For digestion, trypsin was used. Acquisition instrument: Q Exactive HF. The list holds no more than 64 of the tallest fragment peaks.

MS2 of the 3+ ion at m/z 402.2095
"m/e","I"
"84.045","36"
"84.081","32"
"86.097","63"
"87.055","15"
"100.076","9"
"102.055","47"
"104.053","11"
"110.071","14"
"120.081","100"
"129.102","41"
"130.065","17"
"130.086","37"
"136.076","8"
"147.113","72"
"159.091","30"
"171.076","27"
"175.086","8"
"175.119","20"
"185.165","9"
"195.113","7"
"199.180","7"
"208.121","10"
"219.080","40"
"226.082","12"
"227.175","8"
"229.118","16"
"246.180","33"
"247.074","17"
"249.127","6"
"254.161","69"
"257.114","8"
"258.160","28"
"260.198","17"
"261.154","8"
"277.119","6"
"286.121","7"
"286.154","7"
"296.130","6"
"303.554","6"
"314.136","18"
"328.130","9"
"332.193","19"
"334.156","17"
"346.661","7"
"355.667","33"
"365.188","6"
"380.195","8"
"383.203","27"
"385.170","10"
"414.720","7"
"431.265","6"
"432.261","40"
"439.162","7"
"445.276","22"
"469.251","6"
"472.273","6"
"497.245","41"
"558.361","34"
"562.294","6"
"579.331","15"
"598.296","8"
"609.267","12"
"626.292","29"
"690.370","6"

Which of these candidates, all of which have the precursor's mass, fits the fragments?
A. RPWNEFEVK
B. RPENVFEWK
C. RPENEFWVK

Result: C, RPENEFWVK. Per candidate, the matched b and y ions number 3 for A, 5 for B and 9 for C.

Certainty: 0.99
Fragment assignments:
147.11 → y1
246.18 → y2
432.26 → y3
579.33 → y4
254.16 → b2
383.20 → b3
497.25 → b4
249.13 → b4^2
626.29 → b5
129.10 → y1-H2O
130.09 → y1-NH3
208.12 → y3-NH3^2
562.29 → y4-NH3
690.37 → y5-H2O
365.19 → b3-H2O
609.27 → b5-NH3
469.25 → a4
598.30 → a5
258.16 → internal WV-CO
277.12 → internal EF
286.15 → internal WV
334.16 → internal FW
84.05 → immonium E-H2O
84.08 → immonium K-NH3
87.06 → immonium N
102.06 → immonium E
120.08 → immonium F
159.09 → immonium W